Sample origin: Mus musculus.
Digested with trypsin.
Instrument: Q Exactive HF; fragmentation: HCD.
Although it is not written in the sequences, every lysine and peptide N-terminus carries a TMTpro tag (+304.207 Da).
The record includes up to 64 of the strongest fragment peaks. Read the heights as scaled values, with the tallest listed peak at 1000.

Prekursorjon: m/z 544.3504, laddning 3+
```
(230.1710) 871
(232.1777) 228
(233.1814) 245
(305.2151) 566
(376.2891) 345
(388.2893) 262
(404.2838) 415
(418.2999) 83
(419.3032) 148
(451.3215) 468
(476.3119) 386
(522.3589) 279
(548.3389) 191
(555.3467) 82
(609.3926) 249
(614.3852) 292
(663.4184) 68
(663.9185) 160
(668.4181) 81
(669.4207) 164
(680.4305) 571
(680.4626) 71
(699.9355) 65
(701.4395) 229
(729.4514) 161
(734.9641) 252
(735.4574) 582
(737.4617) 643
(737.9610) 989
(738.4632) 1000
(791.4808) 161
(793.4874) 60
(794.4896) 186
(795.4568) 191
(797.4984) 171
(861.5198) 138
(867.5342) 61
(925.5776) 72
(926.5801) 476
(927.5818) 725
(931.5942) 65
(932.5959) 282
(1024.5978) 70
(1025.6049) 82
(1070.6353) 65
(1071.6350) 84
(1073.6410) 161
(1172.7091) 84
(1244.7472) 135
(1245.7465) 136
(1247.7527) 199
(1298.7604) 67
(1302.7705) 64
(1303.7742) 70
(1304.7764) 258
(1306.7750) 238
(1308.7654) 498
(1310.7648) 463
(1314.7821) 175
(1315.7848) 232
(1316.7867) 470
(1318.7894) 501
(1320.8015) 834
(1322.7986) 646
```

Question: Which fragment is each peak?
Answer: 451.3215: y1 +K, 522.3589: y2 +A, 609.3926: y3 +S, 680.4305: y4 +A, 795.4568: y5 +D, 614.3852: y6 2+ +K, 404.2838: b1 +V, 476.3119: b3 2+ +KD, 555.3467: b5 2+ +AS, 376.2891: a1, 305.2151: tag ion

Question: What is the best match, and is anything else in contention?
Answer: VKDASAK
ID confidence: very high

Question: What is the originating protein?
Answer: Sorting nexin-6 (Snx6, Q6P8X1), residues 224 to 230.